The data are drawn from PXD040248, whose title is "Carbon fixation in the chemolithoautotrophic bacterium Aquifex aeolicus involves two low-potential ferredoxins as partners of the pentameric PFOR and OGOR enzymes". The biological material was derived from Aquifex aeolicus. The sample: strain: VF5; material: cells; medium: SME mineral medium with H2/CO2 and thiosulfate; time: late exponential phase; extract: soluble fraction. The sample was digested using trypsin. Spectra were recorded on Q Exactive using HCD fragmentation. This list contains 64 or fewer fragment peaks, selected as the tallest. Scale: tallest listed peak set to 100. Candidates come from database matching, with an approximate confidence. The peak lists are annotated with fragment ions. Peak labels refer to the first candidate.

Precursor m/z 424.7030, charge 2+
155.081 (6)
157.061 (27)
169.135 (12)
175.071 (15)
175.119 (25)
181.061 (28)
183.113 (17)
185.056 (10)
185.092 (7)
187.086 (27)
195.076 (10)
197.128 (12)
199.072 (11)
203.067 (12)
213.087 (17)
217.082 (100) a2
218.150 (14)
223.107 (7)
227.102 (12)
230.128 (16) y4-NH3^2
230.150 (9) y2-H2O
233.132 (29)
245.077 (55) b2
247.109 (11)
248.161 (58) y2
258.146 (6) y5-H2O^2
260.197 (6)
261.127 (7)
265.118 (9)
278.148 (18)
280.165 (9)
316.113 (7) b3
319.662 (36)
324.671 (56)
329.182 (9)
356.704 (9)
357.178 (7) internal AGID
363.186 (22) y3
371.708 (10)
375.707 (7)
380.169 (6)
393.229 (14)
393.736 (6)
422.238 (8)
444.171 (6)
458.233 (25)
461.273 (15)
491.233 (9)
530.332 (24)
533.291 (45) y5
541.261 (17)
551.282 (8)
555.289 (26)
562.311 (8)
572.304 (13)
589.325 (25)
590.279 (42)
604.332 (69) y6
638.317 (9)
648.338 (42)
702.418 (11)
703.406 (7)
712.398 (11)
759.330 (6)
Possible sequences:
- DEAGIDTK, 95%
Matched intensity: 32%; Bond coverage: 4 of 7; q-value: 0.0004; Protein match: Inorganic pyrophosphatase (ppa, O67501); Protein positions: 97-104; Protein's organism: Aquifex aeolicus; Order not shown by the fragments: D1-E2, G4-I5, T7-K8